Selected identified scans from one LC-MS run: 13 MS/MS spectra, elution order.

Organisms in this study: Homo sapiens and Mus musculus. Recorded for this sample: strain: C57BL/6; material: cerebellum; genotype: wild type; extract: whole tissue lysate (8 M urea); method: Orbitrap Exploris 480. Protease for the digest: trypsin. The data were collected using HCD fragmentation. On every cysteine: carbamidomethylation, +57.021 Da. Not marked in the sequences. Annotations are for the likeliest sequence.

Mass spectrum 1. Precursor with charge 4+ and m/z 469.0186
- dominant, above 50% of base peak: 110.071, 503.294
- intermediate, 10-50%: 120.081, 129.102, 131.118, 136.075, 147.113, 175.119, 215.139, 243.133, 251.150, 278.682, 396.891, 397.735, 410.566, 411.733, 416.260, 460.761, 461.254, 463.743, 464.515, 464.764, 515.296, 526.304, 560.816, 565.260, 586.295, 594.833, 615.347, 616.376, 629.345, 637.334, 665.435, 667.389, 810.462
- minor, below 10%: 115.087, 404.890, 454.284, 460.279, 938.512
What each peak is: [(175.119, "y(1) +R"), (416.260, "y(3) +QL"), (503.294, "y(4) +S"), (616.376, "y(5) +L"), (810.462, "y(7) +GH"), (938.512, "y(8) +Q"), (526.304, "y(9)++ +L"), (594.833, "y(10)++ +H"), (396.891, "y(10)+++"), (411.733, "b(7)++"), (560.816, "b(10)++ +LQG"), (629.345, "b(11)++ +H"), (460.761, "y(8)-H2O++"), (461.254, "y(8)-NH3++"), (667.389, "b(6)-H2O"), (464.515, "parent-H2O++++"), (464.764, "parent-NH3++++"), (215.139, "IT internal"), (243.133, "EI internal"), (251.150, "HL internal"), (110.071, "imm H")]
Proposed peptide: KRGEITHLQGHLSQLR (confidence 0.99)
Monoisotopic mass: 1872.0442 Da
Precursor mass error: +0.6 ppm
Protein: Nesprin-1 (Syne1, Q6ZWR6)
Neutral mass: 1872.045 Da

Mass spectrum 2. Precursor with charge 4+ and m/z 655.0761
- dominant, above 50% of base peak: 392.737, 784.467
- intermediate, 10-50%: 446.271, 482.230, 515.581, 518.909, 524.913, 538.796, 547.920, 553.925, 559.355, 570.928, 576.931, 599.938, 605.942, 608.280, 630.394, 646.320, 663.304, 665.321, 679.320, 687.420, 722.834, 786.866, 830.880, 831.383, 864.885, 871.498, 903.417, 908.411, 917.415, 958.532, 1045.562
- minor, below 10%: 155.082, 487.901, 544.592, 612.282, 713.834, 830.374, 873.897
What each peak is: [(446.271, "y(4)"), (559.355, "y(5) +L"), (630.394, "y(6) +A"), (687.420, "y(7) +G"), (784.467, "y(8) +P"), (392.737, "y(8)++"), (871.498, "y(9) +S"), (958.532, "y(10) +S"), (1045.562, "y(11) +S"), (608.280, "b(5)"), (679.320, "b(6) +A"), (722.834, "b(14)++"), (482.230, "b(14)+++"), (786.866, "b(15)++ +Q"), (524.913, "b(15)+++"), (553.925, "b(16)+++ +S"), (873.897, "b(17)++ +S"), (917.415, "b(18)++ +S"), (663.304, "b(20)+++ +PG"), (713.834, "b(14)-H2O++"), (864.885, "b(17)-H2O++"), (908.411, "b(18)-H2O++"), (155.082, "PG internal")]
Proposed peptide: [-17.0265]-QPQRDASPGRGSHSQSSSPGALTLGR (confidence 0.90)
Monoisotopic mass: 2616.2753 Da
Precursor mass error: +0.0 ppm
Protein: Synapsin-1 (Syn1, O88935)
Neutral mass: 2616.275 Da

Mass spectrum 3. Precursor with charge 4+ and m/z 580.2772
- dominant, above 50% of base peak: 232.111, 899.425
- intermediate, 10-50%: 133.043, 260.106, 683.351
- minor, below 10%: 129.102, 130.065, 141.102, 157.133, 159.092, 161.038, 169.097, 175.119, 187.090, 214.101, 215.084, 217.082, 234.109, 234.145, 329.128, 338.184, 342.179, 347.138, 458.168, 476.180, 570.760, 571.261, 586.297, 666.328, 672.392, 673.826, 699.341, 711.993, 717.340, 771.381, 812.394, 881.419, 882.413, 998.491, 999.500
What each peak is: [(234.145, "y(2) +SK"), (672.392, "y(6)"), (673.826, "y(13)++"), (717.340, "y(14)++ +S"), (711.993, "y(19)+++"), (699.341, "b(6)"), (129.102, "y(1)-H2O"), (157.133, "a(2)"), (159.092, "imm W")]
Proposed peptide: ALQRDDWSGSDGKDDPIEVSK (confidence 0.90)
Monoisotopic mass: 2317.0822 Da
Precursor mass error: -1.1 ppm
Protein: Nuclear pore complex protein Nup133 (Nup133, Q8R0G9)
Neutral mass: 2317.080 Da
Probable co-eluting peptide: CVSEPTFYR, charge 2, m/z 579.77; its peaks: y(1) 175.119, b(2) 260.106, y(2) 338.184, b(3) 347.138, b(4) 476.180, y(4) 586.297, y(5) 683.351, y(6) 812.394, y(7) 899.425, y(8) 998.491

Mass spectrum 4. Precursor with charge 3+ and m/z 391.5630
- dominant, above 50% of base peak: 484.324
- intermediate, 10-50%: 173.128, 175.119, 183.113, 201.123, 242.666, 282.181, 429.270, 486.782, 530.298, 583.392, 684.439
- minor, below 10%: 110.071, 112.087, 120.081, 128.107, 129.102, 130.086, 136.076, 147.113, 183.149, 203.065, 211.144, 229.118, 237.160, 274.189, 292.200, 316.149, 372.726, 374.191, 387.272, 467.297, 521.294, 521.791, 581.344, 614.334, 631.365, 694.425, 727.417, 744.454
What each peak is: [(175.119, "y(1) +R"), (631.365, "y(5)"), (744.454, "y(6) +L"), (372.726, "y(6)++"), (429.270, "y(7)++ +I"), (486.782, "y(8)++ +D"), (530.298, "y(9)++ +S"), (201.123, "b(2) +IS"), (316.149, "b(3) +D"), (614.334, "y(5)-NH3"), (727.417, "y(6)-NH3"), (521.294, "y(9)-H2O++"), (521.791, "y(9)-NH3++"), (183.113, "b(2)-H2O"), (173.128, "a(2)"), (203.065, "SD internal"), (229.118, "DI internal"), (112.087, "imm R-NH3")]
Proposed peptide: ISDILNSVRR (confidence 0.98)
Monoisotopic mass: 1171.6673 Da
Precursor mass error: -0.1 ppm
Neutral mass: 1171.667 Da
Probable co-eluting peptide: VTVPLVR, charge 2, m/z 392.26; its peaks: y(2) 274.189, y(3) 387.272, y(4) 484.324, y(5) 583.392, y(6) 684.439

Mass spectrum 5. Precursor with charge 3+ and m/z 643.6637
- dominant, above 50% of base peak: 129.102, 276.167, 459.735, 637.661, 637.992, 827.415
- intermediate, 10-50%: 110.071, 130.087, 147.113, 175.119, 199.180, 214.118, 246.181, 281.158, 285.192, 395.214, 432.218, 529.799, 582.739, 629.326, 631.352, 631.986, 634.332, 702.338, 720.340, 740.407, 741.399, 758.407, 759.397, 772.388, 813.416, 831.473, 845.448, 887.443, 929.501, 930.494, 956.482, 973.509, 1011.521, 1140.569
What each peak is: [(175.119, "y(1) +R"), (276.167, "y(2) +T"), (281.158, "y(4)++ +RE"), (395.214, "y(6)++ +VE"), (459.735, "y(7)++ +E"), (702.338, "y(11)++"), (1011.521, "b(8)"), (1140.569, "b(9) +E"), (827.415, "b(13)++"), (772.388, "y(6)-NH3"), (637.661, "parent-H2O+++"), (637.992, "parent-NH3+++")]
Proposed peptide: QQLREQLDEVERETR (confidence 0.90)
Monoisotopic mass: 1927.9712 Da
Precursor mass error: -1.0 ppm
Protein: Intersectin-1 (Itsn1, Q9Z0R4)
Neutral mass: 1927.969 Da

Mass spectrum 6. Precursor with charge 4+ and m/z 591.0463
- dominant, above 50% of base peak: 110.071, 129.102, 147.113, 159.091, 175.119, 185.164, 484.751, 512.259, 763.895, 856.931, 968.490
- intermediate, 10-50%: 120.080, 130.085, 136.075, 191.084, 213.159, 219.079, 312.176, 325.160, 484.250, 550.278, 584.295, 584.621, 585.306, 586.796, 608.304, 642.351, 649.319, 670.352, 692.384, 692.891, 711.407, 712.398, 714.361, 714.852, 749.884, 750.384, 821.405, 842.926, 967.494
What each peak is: [(175.119, "y(1) +R"), (312.176, "y(2) +H"), (512.259, "y(4) +AE"), (649.319, "y(5) +H"), (325.160, "y(5)++"), (714.361, "b(11)++"), (763.895, "b(12)++ +V"), (856.931, "b(13)++ +W"), (714.852, "y(11)-H2O++"), (586.796, "parent-NH3++++"), (110.071, "imm H"), (159.091, "imm W")]
Proposed peptide: LSRDQWEDRIQVWHAEHR (confidence 0.90)
Monoisotopic mass: 2360.1523 Da
Precursor mass error: +1.6 ppm
Protein: Ezrin (Ezr, P26040)
Neutral mass: 2360.156 Da

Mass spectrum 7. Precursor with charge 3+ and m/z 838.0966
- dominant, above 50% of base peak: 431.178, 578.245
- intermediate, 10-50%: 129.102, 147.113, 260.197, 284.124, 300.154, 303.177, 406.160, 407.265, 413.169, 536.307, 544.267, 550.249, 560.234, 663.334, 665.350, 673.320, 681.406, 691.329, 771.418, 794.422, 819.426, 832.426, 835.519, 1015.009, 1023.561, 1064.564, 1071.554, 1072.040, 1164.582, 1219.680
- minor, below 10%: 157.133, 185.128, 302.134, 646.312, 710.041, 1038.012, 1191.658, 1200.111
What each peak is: [(147.113, "y(1) +K"), (1015.009, "y(16)++"), (1071.554, "y(17)++ +L"), (1164.582, "y(19)++ +DA"), (1200.111, "y(20)++ +A"), (185.128, "b(2) +LA"), (300.154, "b(3) +D"), (1038.012, "b(18)++"), (129.102, "y(1)-H2O"), (1064.564, "b(10)-NH3"), (1191.658, "b(11)-H2O"), (665.350, "b(12)-NH3++"), (157.133, "a(2)"), (832.426, "parent-NH3+++")]
Proposed peptide: LADALQELRAQHEDQVEQYKK (confidence 0.90)
Monoisotopic mass: 2511.2718 Da
Precursor mass error: -1.5 ppm
Neutral mass: 2511.268 Da

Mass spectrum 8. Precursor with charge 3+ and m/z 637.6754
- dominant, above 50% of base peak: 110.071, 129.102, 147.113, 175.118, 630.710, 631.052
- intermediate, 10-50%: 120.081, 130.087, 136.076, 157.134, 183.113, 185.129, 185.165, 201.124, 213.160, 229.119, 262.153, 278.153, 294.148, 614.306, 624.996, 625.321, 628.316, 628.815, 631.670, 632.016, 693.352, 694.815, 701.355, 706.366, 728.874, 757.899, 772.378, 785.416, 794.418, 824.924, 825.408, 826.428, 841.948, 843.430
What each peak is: [(175.118, "y(1) +R"), (262.153, "y(2) +S"), (706.366, "y(6)"), (843.430, "y(7) +H"), (693.352, "y(12)++"), (728.874, "y(13)++ +A"), (785.416, "y(14)++ +I"), (841.948, "y(15)++ +I"), (229.119, "b(2) +EV"), (825.408, "y(7)-H2O"), (201.124, "a(2)"), (631.670, "parent-H2O+++"), (110.071, "imm H")]
Proposed peptide: EVIIAKDEVAHTLTESR (confidence 0.99)
Monoisotopic mass: 1910.0109 Da
Precursor mass error: -3.4 ppm
Neutral mass: 1910.004 Da

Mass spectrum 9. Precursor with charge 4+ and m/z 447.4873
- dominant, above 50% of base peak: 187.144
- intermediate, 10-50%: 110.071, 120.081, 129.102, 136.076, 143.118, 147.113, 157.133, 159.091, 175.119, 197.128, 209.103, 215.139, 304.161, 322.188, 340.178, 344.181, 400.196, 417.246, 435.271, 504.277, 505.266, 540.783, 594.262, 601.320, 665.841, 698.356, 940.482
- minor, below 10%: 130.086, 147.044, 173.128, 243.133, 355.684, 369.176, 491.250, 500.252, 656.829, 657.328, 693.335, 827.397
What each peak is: [(175.119, "y(1) +R"), (304.161, "y(2) +E"), (417.246, "y(3) +L"), (504.277, "y(4) +S"), (601.320, "y(11)++"), (665.841, "y(12)++ +E"), (215.139, "b(2) +TI"), (344.181, "b(3) +E"), (656.829, "y(12)-H2O++"), (657.328, "y(12)-NH3++"), (197.128, "b(2)-H2O"), (187.144, "a(2)"), (243.133, "IE internal")]
Proposed peptide: TIEIEGLRGANESLER (confidence 0.99)
Monoisotopic mass: 1785.9221 Da
Precursor mass error: -1.1 ppm
Neutral mass: 1785.920 Da

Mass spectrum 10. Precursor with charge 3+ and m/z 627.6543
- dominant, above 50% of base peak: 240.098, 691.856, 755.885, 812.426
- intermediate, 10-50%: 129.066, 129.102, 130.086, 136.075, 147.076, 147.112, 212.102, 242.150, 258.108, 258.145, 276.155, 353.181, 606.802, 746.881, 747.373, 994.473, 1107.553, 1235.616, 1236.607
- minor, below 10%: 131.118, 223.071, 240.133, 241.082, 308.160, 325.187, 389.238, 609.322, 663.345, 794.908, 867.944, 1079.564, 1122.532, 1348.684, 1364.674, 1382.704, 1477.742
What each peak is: [(147.112, "y(1) +K"), (276.155, "y(2) +E"), (389.238, "y(3) +I"), (609.322, "y(5) +GY"), (606.802, "y(10)++"), (663.345, "y(11)++ +L"), (1382.704, "y(12) +G"), (691.856, "y(12)++"), (755.885, "y(13)++ +Q"), (812.426, "y(14)++ +L"), (258.108, "b(2) +EQ"), (129.102, "y(1)-H2O"), (130.086, "y(1)-NH3"), (258.145, "y(2)-H2O"), (746.881, "y(13)-H2O++"), (747.373, "y(13)-NH3++"), (867.944, "y(15)-NH3++"), (240.098, "b(2)-H2O"), (241.082, "b(2)-NH3"), (353.181, "b(3)-H2O"), (129.066, "AG internal"), (242.150, "QL internal"), (136.075, "imm Y")]
Proposed peptide: EQLQGLNDRFAGYIEK (confidence 0.99)
Monoisotopic mass: 1879.9428 Da
Precursor mass error: -0.9 ppm
Neutral mass: 1879.941 Da

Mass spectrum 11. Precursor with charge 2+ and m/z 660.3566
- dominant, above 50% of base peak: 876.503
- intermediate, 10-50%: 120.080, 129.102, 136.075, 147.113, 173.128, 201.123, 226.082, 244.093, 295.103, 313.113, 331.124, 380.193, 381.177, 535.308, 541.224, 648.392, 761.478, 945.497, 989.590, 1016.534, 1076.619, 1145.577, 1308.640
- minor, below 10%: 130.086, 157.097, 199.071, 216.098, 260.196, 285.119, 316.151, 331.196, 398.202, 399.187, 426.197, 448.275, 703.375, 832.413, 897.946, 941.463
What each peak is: [(147.113, "y(1) +K"), (260.196, "y(2) +I"), (448.275, "y(4) +ST"), (535.308, "y(5) +S"), (648.392, "y(6) +L"), (761.478, "y(7) +I"), (876.503, "y(8) +D"), (989.590, "y(9) +I"), (1076.619, "y(10) +S"), (244.093, "b(2) +EN"), (331.124, "b(3) +S"), (129.102, "y(1)-H2O"), (130.086, "y(1)-NH3"), (226.082, "b(2)-H2O"), (313.113, "b(3)-H2O"), (426.197, "b(4)-H2O"), (541.224, "b(5)-H2O"), (941.463, "b(9)-H2O"), (216.098, "a(2)"), (173.128, "SI-CO internal"), (201.123, "SI internal"), (316.151, "SID internal")]
Proposed peptide: ENSIDILSSTIK (confidence 0.99)
Monoisotopic mass: 1318.6980 Da
Precursor mass error: +0.5 ppm
Protein: CXXC motif containing zinc binding protein (Czib, Q8BHG2)
Neutral mass: 1318.699 Da

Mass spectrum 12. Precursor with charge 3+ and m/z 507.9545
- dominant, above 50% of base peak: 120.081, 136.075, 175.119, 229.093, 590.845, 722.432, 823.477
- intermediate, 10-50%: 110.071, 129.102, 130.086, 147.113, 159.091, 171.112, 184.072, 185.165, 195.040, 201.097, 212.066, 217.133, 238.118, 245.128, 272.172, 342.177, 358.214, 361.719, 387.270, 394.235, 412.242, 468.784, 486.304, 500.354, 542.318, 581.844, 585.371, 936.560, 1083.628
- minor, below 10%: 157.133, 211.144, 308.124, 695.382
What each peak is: [(175.119, "y(1) +R"), (272.172, "y(2) +P"), (486.304, "y(4) +TL"), (585.371, "y(5) +V"), (722.432, "y(6) +H"), (361.719, "y(6)++"), (823.477, "y(7) +T"), (412.242, "y(7)++"), (936.560, "y(8) +L"), (468.784, "y(8)++"), (1083.628, "y(9) +F"), (542.318, "y(9)++"), (590.845, "y(10)++ +P"), (394.235, "y(10)+++"), (229.093, "b(2) +NN"), (342.177, "b(3) +L"), (581.844, "y(10)-H2O++"), (212.066, "b(2)-NH3"), (201.097, "a(2)"), (211.144, "LP internal"), (217.133, "PF-CO internal"), (245.128, "PF internal"), (358.214, "LPF internal"), (695.382, "PFLTHV internal"), (110.071, "imm H"), (120.081, "imm F")]
Proposed peptide: NNLPFLTHVTLPR (confidence 0.99)
Monoisotopic mass: 1520.8463 Da
Precursor mass error: -3.1 ppm
Protein: Acyl-CoA:lysophosphatidylglycerol acyltransferase 1 (Lpgat1, Q91YX5)
Neutral mass: 1520.842 Da

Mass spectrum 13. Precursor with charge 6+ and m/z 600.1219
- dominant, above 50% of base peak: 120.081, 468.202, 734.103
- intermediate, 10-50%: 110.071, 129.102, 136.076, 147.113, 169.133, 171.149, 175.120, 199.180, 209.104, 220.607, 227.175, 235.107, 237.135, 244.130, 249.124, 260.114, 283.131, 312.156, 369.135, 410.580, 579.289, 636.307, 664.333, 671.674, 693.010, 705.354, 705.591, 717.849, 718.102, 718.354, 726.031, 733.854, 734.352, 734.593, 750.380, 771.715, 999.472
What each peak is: [(175.120, "y(1) +R"), (410.580, "y(10)+++"), (693.010, "y(18)+++"), (726.031, "y(19)+++ +V"), (771.715, "y(20)+++ +H"), (209.104, "b(2) +HA"), (369.135, "b(3) +C"), (468.202, "b(4) +V"), (283.131, "b(5)++ +P"), (237.135, "VH internal"), (312.156, "PVD internal"), (110.071, "imm H"), (120.081, "imm F")]
Proposed peptide: HACVPVDFEEVHVSSNADEEDIRNAIM[+15.9949]AIRR (confidence 0.90)
Monoisotopic mass: 3594.6944 Da
Precursor mass error: -1.8 ppm
Neutral mass: 3594.688 Da